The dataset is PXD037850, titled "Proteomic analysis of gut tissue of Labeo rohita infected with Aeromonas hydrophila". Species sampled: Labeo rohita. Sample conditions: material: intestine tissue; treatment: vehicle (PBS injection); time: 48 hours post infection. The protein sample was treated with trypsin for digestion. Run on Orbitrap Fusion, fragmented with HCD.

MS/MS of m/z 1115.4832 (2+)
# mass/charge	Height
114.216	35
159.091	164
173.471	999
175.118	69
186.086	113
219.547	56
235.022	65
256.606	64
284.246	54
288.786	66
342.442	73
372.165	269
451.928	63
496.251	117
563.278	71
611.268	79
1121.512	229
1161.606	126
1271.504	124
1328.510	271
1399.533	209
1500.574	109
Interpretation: GQWVTGTTAGGC[+57.0215]SNNQDSFSR
Estimated confidence: fairly high, 90%
Could also be: none close
PTMs: carbamidomethylation on C12 | Molecular formula: C90H136N30O35S | Calculated mass: 2228.9505 Da | Explained intensity: 41% | Bonds covered: 8 of 20 | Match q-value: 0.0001 | From protein: Calpain-1 catalytic subunit-like protein (ROHU_007685, A0A498MIG2) | Protein positions: 360-380 | Precursor neutral mass: 2228.952 Da
Ions assigned:
* 159.09 = imm W
* 175.12 = y(1)
* 186.09 = b(2)
* 372.17 = b(3)
* 496.25 = y(4)
* 611.27 = y(5)
* 1271.50 = y(11)
* 1328.51 = y(12)
* 1399.53 = y(13)